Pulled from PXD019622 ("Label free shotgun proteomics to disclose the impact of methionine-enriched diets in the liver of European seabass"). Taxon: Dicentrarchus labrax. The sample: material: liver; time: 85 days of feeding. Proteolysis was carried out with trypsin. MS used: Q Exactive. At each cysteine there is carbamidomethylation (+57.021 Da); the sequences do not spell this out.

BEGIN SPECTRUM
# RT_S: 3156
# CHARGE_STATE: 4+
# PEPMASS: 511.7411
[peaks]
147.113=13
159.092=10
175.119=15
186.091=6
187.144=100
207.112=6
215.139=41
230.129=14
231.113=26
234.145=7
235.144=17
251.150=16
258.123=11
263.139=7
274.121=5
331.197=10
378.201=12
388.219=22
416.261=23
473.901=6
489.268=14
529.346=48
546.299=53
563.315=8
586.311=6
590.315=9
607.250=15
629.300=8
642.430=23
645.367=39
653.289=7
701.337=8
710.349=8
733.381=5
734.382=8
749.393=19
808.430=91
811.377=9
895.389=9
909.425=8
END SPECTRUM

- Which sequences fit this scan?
  QFFSDWRDKDETTGPSK
How sure: 0.99
Alternative assignments: nothing close

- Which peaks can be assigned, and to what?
  y4 388.219 | b5-H2O 607.250 | y5 489.268 | y1 147.113 | b2-H2O 258.123 | y3 331.197 | W immonium 159.092 | y14^2 811.377 | y6 590.315 | y12^2 710.349 | y2 234.145 | y12^3 473.901